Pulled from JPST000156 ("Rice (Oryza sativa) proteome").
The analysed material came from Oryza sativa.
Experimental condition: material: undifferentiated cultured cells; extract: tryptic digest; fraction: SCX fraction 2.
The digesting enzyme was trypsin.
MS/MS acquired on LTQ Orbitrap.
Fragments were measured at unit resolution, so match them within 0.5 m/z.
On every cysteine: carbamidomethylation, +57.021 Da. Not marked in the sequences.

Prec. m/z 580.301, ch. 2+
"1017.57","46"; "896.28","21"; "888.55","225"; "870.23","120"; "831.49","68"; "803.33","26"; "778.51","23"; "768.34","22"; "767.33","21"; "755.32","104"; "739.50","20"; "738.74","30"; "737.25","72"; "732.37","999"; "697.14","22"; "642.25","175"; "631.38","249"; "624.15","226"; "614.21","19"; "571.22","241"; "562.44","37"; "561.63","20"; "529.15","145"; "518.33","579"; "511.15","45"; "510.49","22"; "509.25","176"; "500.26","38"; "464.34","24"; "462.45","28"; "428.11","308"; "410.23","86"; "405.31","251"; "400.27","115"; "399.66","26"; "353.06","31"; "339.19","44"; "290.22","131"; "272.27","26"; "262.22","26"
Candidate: AAEGVTIIDDR
Estimated confidence: 99%
PTMs: none
Monoisotopic mass: 1158.5881 Da
Explained intensity: 83%
Bond coverage: 8 of 10
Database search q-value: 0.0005
Neutral mass: 1158.587 Da
Residues the ladder does not order: D10-R11
Assignments: 290.22 y2, 400.27 a5, 405.31 y3, 410.23 b5-18, 428.11 b5, 509.25 y9(2+), 511.15 b6-18, 518.33 y4, 529.15 b6, 571.22 p-18(2+), 631.38 y5, 642.25 b7, 732.37 y6, 755.32 b8, 831.49 y7, 870.23 b9, 888.55 y8, 1017.57 y9